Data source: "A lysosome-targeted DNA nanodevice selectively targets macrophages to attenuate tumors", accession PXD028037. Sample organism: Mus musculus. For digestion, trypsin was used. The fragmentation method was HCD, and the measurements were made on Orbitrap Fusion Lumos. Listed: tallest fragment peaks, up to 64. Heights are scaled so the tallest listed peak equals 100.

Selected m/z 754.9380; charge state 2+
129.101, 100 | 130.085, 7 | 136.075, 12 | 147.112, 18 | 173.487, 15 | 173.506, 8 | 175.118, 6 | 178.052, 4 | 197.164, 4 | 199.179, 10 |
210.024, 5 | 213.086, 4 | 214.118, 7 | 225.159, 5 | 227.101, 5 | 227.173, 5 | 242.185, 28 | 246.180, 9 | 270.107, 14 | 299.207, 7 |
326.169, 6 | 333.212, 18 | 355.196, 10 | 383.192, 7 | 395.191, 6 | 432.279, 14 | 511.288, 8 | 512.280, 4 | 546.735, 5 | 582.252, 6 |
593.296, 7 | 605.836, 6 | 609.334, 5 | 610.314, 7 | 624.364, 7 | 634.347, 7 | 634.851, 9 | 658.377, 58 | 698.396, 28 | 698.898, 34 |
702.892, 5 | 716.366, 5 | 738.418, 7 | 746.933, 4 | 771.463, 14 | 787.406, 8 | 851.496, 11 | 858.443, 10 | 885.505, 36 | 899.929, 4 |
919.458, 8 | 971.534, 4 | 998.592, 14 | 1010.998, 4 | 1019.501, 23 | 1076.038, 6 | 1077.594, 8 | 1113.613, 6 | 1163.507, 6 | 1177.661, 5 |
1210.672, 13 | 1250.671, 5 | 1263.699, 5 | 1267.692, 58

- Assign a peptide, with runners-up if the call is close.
  LKGPDINLPEVSVK
Estimated confidence: 0.99

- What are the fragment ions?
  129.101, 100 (y1-H2O) | 130.085, 7 (y1-NH3) | 136.075, 12 (?) | 147.112, 18 (y1) | 173.487, 15 (?) | 173.506, 8 (?) | 175.118, 6 (?) | 178.052, 4 (?) | 197.164, 4 (?) | 199.179, 10 (?) |
210.024, 5 (?) | 213.086, 4 (int(PD)) | 214.118, 7 (?) | 225.159, 5 (b2-NH3) | 227.101, 5 (int(PE)) | 227.173, 5 (?) | 242.185, 28 (b2) | 246.180, 9 (y2) | 270.107, 14 (int(GPD)) | 299.207, 7 (b3) |
326.169, 6 (int(PDI)) | 333.212, 18 (y3) | 355.196, 10 (?) | 383.192, 7 (int(GPDI)) | 395.191, 6 (?) | 432.279, 14 (y4) | 511.288, 8 (b5) | 512.280, 4 (?) | 546.735, 5 (?) | 582.252, 6 (?) |
593.296, 7 (?) | 605.836, 6 (y11²⁺) | 609.334, 5 (?) | 610.314, 7 (?) | 624.364, 7 (b6) | 634.347, 7 (y12²⁺) | 634.851, 9 (y12²⁺ 13C) | 658.377, 58 (y6) | 698.396, 28 (y13²⁺) | 698.898, 34 (y13²⁺ 13C) |
702.892, 5 (?) | 716.366, 5 (?) | 738.418, 7 (b7) | 746.933, 4 (?) | 771.463, 14 (y7) | 787.406, 8 (?) | 851.496, 11 (b8) | 858.443, 10 (?) | 885.505, 36 (y8) | 899.929, 4 (?) |
919.458, 8 (?) | 971.534, 4 (?) | 998.592, 14 (y9) | 1010.998, 4 (?) | 1019.501, 23 (?) | 1076.038, 6 (?) | 1077.594, 8 (b10) | 1113.613, 6 (y10) | 1163.507, 6 (?) | 1177.661, 5 (?) |
1210.672, 13 (y11) | 1250.671, 5 (y12-NH3) | 1263.699, 5 (b12) | 1267.692, 58 (y12)

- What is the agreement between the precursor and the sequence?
  m/z (calc) = 754.9378; error = +0.3 ppm.